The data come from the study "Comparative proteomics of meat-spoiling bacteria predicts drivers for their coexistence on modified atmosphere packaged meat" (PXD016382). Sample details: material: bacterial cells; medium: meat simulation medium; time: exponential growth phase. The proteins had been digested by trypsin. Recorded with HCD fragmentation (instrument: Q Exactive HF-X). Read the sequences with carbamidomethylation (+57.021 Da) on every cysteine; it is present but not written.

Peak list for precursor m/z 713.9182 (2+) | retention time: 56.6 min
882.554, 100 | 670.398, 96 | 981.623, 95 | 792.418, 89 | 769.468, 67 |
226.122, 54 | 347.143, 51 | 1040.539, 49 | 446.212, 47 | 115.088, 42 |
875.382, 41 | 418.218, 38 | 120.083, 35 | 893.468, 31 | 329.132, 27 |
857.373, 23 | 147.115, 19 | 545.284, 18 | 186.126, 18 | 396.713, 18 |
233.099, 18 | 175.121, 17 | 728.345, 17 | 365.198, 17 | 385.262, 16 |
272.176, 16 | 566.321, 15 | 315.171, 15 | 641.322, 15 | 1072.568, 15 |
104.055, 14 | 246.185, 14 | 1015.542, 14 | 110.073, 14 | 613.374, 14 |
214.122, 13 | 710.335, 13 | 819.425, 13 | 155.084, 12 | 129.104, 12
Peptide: MTNVVLVGVELPR
Probability correct: 0.99
Mass error: +14.3 ppm | Intensity explained: 54% | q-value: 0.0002 | Source protein: GTPase HflX (hflX, A0A2X0R3B1) | Position in protein: 1-13 | Taxon: Brochothrix thermosphacta | Measured neutral mass: 1425.822 Da | Stretches of unproven order: M1-T2, V9-E10
Peak labels: 104.055 is imm M, 175.121 is y1, 186.126 is internal-NV-CO, 214.122 is internal-NV, 233.099 is b2, 272.176 is y2, 315.171 is internal-TNV, 329.132 is b3-H2O, 347.143 is b3, 385.262 is y3, 418.218 is a4, 446.212 is b4, 545.284 is b5, 613.374 is y5, 670.398 is y6, 769.468 is y7, 882.554 is y8, 981.623 is y9